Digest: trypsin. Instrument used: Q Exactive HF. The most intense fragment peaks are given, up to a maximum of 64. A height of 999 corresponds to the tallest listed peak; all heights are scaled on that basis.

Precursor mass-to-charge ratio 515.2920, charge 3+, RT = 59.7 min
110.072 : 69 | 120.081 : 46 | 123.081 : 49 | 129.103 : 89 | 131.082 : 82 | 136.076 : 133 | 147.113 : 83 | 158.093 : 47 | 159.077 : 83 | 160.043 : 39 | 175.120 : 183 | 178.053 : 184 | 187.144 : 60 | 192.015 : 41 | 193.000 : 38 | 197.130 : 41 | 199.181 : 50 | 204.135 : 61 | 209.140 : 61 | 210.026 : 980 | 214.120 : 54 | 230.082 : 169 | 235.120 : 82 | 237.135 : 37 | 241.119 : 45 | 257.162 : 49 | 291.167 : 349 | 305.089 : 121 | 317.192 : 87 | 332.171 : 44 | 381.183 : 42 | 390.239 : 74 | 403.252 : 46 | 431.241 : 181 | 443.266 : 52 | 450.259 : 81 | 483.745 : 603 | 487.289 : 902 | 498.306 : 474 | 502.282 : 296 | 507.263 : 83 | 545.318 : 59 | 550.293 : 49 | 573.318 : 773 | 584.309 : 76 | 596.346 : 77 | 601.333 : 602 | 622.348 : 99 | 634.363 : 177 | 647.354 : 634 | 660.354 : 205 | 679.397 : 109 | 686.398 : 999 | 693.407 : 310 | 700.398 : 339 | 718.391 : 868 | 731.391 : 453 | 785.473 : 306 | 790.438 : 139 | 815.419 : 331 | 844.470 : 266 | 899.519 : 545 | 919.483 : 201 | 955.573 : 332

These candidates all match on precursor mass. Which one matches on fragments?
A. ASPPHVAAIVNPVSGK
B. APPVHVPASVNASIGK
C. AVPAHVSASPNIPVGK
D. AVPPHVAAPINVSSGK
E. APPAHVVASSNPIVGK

(A)
The matched b and y ions number 14 for A, 3 for B, 2 for C, 4 for D and 3 for E.

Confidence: 99%
Assignments: 110.072 = H immonium | 129.103 = y1-18 | 131.082 = a2 | 147.113 = y1 | 159.077 = b2 | 204.135 = y2 | 291.167 = y3 | 332.171 = PPH internal | 390.239 = y4 | 431.241 = PPHV internal | 487.289 = y5 | 502.282 = PPHVA internal | 573.318 = PPHVAA internal | 584.309 = y6-17 | 596.346 = y12(2+) | 601.333 = y6 | 660.354 = b7 | 693.407 = y14(2+) | 700.398 = y7 | 731.391 = b8 | 844.470 = b9 | 955.573 = y10